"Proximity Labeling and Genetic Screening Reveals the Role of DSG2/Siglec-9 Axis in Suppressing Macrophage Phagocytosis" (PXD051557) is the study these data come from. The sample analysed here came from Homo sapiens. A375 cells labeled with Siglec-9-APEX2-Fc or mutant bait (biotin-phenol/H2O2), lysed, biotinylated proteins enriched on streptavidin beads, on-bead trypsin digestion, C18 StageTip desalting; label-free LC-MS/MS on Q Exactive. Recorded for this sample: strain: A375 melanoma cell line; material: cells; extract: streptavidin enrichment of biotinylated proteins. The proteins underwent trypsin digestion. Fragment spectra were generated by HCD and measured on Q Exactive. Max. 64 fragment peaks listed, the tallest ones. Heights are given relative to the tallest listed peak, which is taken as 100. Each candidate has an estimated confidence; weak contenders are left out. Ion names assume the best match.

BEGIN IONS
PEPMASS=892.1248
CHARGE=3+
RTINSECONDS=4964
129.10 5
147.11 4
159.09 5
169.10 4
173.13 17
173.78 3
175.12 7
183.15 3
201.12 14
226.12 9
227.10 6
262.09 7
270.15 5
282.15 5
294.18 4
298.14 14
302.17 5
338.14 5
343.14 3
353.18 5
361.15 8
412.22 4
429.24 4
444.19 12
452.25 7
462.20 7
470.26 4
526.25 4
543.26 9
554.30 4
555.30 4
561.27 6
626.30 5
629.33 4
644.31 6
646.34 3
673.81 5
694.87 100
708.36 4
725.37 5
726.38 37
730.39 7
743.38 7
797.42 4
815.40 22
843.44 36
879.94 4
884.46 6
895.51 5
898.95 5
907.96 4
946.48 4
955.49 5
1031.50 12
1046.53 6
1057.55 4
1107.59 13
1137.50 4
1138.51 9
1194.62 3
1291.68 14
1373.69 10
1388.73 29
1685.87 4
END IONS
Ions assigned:
  175.12 y_1 +R
  555.30 y_5
  895.51 y_8 +VLQ
  1107.59 y_10 +PD
  554.30 y_10(2+)
  1194.62 y_11 +S
  1291.68 y_12 +P
  646.34 y_12(2+)
  1388.73 y_13 +P
  694.87 y_13(2+)
  730.39 y_14(2+) +A
  1685.87 y_16 +PE
  843.44 y_16(2+)
  907.96 y_17(2+) +E
  1057.55 y_20(2+) +TVV
  201.12 b_2 +TV
  302.17 b_3 +T
  462.20 b_4 +C(cam)
  561.27 b_5 +V
  898.95 y_17-H2O(2+)
  444.19 b_4-H2O
  543.26 b_5-H2O
  644.31 b_6-H2O
  743.38 b_7-H2O
  173.13 a_2
  169.10 int AP
  227.10 int EP
  262.09 int TC(cam)
  282.15 int PPS
  298.14 int PEA
  343.14 int VTC(cam)-H2O
  353.18 int APPS
  361.15 int VTC(cam)
  429.24 int TVVE
Rank 1: TVTC(cam)VTVVEPEAPPSPDVLQAATHR
Conf.: 99%
Chemical formula: C115H188N32O39S
Explained intensity: 65%
Protein: PHD and RING finger domain-containing protein 1 (PHRF1, Q9P1Y6)
Organism: Homo sapiens
Observed mass: 2673.353 Da